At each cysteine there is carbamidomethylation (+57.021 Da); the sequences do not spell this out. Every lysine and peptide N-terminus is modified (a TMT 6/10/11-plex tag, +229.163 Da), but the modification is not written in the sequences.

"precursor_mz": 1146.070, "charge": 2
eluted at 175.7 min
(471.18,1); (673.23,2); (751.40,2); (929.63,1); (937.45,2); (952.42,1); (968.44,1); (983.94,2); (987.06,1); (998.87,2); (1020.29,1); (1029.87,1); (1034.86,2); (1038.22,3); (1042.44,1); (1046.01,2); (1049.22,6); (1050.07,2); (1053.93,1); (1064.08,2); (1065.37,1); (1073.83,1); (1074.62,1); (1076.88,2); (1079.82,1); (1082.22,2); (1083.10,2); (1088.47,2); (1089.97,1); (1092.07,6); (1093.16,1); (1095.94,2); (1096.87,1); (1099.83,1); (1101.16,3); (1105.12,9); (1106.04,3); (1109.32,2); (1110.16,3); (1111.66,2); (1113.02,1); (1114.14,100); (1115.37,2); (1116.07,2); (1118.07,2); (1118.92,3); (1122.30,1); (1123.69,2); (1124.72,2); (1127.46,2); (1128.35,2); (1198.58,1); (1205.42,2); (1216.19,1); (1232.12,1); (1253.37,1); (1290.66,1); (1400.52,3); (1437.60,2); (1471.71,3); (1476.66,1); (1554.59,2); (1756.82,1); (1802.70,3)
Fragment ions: 1400.52 -> y13 | 1471.71 -> y14 | 1802.70 -> y16-H2O | 1038.22 -> y9
Putative peptide: LQW(ox)M(ox)AGGTFTGEALQYTR
Assignment confidence: 0.40
Also possible: none
Neutral mass: 2290.125 Da

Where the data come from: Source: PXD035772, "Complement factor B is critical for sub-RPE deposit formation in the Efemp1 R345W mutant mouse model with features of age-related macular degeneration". Sample source (organism): Mus musculus. Protein digestion was performed with trypsin. Fragment spectra were generated by CID and measured on Orbitrap Fusion Lumos. Fragment tolerance: 0.5 m/z.